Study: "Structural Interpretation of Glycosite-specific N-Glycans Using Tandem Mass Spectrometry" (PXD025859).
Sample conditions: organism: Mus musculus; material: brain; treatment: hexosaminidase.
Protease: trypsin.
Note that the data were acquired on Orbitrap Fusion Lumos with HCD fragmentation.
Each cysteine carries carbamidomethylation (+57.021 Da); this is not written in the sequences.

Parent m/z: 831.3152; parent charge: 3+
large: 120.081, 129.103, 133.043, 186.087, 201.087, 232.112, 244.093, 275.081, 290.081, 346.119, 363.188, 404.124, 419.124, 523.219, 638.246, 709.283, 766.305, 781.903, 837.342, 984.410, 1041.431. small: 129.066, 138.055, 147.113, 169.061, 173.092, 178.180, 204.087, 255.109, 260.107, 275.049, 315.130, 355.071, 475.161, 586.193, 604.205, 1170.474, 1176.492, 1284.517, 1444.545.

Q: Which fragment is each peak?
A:
mz,ion
147.113,y1
363.188,y3
523.219,y4
638.246,y5
709.283,y6
766.305,y7
837.342,y8
984.410,y9
1041.431,y10
1170.474,y11
1284.517,y12
1444.545,y13
186.087,b2
346.119,b3
475.161,b4
604.205,b5
129.103,y1-18
173.092,y3-18^2+
169.061,b2-17
586.193,b5-18
129.066,int AG
232.112,int CV-28
244.093,int NE
260.107,int CV
275.081,int CN
290.081,int CE
315.130,int EGQ
404.124,int CNE
419.124,int CEE
120.081,immonium F
133.043,immonium C(cam)

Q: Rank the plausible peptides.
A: GQCEEGQCVCNEGFAGADCSEK (secure)

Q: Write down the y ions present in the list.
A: y1, y3, y4, y5, y6, y7, y8, y9, y10, y11, y12 and y13.

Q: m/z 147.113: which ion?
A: The peak at m/z 147.113 is the ion y1, which here means the last residue (K), charge 1+.